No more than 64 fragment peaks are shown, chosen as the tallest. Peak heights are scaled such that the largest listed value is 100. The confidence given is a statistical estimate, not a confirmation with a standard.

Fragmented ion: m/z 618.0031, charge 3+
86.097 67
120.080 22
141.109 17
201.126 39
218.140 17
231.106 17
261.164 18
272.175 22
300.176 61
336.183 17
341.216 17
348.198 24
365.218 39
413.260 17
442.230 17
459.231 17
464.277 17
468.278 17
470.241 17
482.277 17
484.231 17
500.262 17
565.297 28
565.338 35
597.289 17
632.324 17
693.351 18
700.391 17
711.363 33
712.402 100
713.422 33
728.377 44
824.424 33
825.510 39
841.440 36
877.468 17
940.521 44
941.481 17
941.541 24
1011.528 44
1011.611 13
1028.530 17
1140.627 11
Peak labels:
86.097  immonium L/I
120.080  immonium F
201.126  y2-NH3
272.175  a2
300.176  b2
348.198  y3-NH3
365.218  y3
413.260  b3
482.277  b4-H2O
565.338  y5
711.363  y14-H2O²⁺
712.402  y6
728.377  b7
824.424  b8-NH3
841.440  b8
940.521  y8
1140.627  b11
Peptide call: LWISNGGLADIFTVFAK (confidence 99%)
Modifications: none
Molecular formula: C89H134N20O23
Calculated mass: 1850.9931 Da
Cleavages seen: 8 of 16
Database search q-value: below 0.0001
Protein: Very long-chain specific acyl-CoA dehydrogenase, mitochondrial (ACADVL, P49748)
Position in protein: 248-264
Species: Homo sapiens
Observed mass: 1850.987 Da
Residues the ladder does not order: L1-W2, S4-G7, D10-I11, T13-V14, F15-K17

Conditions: The biological material was derived from Homo sapiens. Sample conditions: material: induced pluripotent stem cells; strain: 32R1-P32. Protein cleavage by trypsin. Instrument | TripleTOF 5600.